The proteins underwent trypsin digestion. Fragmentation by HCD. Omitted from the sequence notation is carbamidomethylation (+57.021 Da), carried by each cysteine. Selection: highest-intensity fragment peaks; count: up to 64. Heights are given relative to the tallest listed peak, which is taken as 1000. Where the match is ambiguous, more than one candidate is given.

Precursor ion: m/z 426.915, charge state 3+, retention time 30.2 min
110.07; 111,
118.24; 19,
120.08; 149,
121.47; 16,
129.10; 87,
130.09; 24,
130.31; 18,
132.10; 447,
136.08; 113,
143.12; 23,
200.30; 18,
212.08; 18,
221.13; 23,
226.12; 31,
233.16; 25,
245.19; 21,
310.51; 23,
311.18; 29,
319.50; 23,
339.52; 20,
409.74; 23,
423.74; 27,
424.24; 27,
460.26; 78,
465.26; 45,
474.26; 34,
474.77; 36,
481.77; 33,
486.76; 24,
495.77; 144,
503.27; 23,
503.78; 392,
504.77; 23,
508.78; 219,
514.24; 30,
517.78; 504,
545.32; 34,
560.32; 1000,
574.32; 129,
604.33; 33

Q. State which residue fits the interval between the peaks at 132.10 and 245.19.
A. A residue mass of 113.08, that of leucine or isoleucine (L/I), matches the observed gap of 113.09.

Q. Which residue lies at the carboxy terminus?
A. Leucine or isoleucine (L/I)

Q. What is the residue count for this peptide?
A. It has 12 residues.

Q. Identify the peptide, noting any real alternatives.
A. GPRGPRPQTSLL (confidence 0.99)

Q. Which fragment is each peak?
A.
mz,ion
132.10,y1
245.19,y2
465.26,b5
423.74,b8²⁺
474.26,b9²⁺
517.78,b10²⁺
574.32,b11²⁺
508.78,b10-H2O²⁺
424.24,b8²⁺ iso1